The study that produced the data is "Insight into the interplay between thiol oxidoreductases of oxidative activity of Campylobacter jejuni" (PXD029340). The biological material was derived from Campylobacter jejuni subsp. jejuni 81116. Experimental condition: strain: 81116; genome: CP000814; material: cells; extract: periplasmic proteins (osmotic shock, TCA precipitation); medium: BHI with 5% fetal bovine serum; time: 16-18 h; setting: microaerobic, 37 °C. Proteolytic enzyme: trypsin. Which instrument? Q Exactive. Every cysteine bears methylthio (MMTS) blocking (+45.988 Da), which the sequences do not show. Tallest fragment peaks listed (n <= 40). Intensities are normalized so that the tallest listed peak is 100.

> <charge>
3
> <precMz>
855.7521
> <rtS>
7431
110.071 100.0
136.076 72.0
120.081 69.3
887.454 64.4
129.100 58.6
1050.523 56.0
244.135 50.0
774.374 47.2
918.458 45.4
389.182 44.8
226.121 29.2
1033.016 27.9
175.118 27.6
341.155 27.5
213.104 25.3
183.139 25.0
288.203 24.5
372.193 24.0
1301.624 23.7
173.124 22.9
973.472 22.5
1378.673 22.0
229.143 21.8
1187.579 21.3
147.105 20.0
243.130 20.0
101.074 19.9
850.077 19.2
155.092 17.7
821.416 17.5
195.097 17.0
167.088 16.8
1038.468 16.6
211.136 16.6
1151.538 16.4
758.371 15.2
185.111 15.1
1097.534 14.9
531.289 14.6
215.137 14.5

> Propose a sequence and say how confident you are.
[Gln->pyro-Glu]-QFLETQGHNILNHYINENEIR
Assignment confidence: 0.99

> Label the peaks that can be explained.
m/z 175.118: y1
m/z 288.203: y2
m/z 531.289: y4
m/z 774.374: y6
m/z 887.454: y7
m/z 1050.523: y8
m/z 1187.579: y9
m/z 1301.624: y10
m/z 821.416: y13²⁺
m/z 918.458: y15²⁺
m/z 1033.016: y17²⁺
m/z 1097.534: y18²⁺
m/z 372.193: b3
m/z 1038.468: b9
m/z 1151.538: b10
m/z 1378.673: b12
m/z 758.371: b13²⁺
m/z 973.472: y16-H2O²⁺
m/z 850.077: prec-NH3³⁺
m/z 110.071: imm(H)
m/z 120.081: imm(F)
m/z 136.076: imm(Y)

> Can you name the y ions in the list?
y1, y2, y4, y6, y7, y8, y9, y10, y13, y15, y17 and y18.

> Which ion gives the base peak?
m/z: 110.071 | Ion: imm(H) | Description: the immonium ion of histidine

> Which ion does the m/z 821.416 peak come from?
Assignment for m/z 821.416: y13²⁺, i.e. the last 13 residues (NILNHYINENEIR), charge 2+.